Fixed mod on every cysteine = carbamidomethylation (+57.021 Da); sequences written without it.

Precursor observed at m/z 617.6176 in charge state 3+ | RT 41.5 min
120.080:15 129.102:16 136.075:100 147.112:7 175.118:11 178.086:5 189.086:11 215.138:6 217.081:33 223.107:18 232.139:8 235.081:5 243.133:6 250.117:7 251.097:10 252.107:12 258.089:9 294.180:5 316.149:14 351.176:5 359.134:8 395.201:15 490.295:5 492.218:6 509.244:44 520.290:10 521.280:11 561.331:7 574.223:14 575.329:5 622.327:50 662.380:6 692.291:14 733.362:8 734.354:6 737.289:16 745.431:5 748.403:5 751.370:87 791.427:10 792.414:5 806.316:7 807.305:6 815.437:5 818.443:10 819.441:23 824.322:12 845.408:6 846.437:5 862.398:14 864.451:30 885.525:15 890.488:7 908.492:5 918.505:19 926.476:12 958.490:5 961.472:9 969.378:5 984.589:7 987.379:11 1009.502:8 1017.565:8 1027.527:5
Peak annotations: imm Y (136.075), y1 (175.118), internal LE-CO (215.138), a2 (223.107), y2 (232.139), internal LE (243.133), internal PC (258.089), internal PCT (359.134), y3 (395.201), y4-NH3 (492.218), y4 (509.244), internal PCTTN (574.223), y5 (622.327), y6-H2O (733.362), internal PCTTNY (737.289), y6 (751.370), b7-H2O (806.316), b7 (824.322), y7-H2O (846.437), y7 (864.451), b8-H2O (969.378), b8 (987.379), y8-H2O (1009.502)
Sequences that fit: {"YSPCTTNYLEINYGR": 0.99}
Mods: only the fixed ones
Calculated mass: 1849.8305 Da
Mass error: +0.3 ppm
Matched intensity: 55%
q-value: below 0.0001
Protein: Zinc metalloproteinase nas-34 (hch-1, Q21059)
Position in protein: 412-426
Precursor neutral mass: 1849.831 Da

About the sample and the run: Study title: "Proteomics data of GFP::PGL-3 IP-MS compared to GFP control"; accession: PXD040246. Taxonomy: Caenorhabditis elegans. Sample conditions: material: embryos; treatment: heat stress (26 °C); extract: GFP-Trap immunoprecipitation. Proteins were subjected to digestion with trypsin. Mass spectrometer: Orbitrap Exploris 480. Fragmentation method: HCD.